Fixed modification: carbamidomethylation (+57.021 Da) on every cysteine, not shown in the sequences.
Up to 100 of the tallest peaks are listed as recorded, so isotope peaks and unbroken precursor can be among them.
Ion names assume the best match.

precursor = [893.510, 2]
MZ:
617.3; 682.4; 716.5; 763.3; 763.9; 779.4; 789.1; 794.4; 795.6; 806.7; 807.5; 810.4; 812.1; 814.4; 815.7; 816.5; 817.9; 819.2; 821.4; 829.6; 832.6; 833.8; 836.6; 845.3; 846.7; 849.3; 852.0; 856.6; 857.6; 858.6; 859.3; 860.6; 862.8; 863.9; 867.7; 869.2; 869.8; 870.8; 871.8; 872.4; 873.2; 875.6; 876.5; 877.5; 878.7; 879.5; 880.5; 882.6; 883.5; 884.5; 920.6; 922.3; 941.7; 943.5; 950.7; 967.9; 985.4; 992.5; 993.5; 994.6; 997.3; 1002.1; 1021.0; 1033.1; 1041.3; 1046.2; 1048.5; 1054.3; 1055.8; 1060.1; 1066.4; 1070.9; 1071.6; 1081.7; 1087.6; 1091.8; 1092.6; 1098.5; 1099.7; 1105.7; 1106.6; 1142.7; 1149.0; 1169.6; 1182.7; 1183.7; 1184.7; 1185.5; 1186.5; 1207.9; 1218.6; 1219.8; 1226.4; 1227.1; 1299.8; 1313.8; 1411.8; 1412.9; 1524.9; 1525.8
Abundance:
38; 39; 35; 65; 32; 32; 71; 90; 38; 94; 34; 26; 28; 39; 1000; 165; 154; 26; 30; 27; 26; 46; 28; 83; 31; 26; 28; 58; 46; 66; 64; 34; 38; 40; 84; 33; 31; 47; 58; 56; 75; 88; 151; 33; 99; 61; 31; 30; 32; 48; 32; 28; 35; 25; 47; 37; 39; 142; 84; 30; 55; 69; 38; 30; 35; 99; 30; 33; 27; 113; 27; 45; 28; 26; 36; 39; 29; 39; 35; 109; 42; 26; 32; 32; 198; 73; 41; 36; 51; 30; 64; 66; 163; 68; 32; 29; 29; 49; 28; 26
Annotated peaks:
  617.3 y5
  716.5 y6 +V
  845.3 y7 +E
  992.5 y8 +F
  1105.7 y9 +L
  1218.6 y10 +L
  815.7 y15^2
  794.4 b9
  1169.6 b12 +FEV
  1411.8 b14 +EL
  1524.9 b15 +I
  1087.6 y9-H2O
  1299.8 y11-H2O
  806.7 y15-H2O^2
  795.6 b9 M+1
  993.5 y8 M+1
  1106.6 y9 M+1
  1525.8 b15 M+1
Peptide call: GVPGSAVLLFEVELISR, high, 99%
Elemental formula: C82H136N20O24; Cleavages seen: 9 of 16

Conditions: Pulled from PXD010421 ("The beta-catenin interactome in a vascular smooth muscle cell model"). Sample from Rattus norvegicus. The sample: strain: A10 (ATCC CRL-1476); material: aortic vascular smooth muscle cells; medium: high glucose DMEM with 10% fetal bovine serum; treatment: anti-beta-catenin antibody pull-down; extract: immunoprecipitate eluate. Proteolysis was carried out with trypsin. Fragmentation by CID; spectra measured on LTQ Orbitrap Elite. Low-resolution MS/MS; allow 0.5 m/z on fragment masses.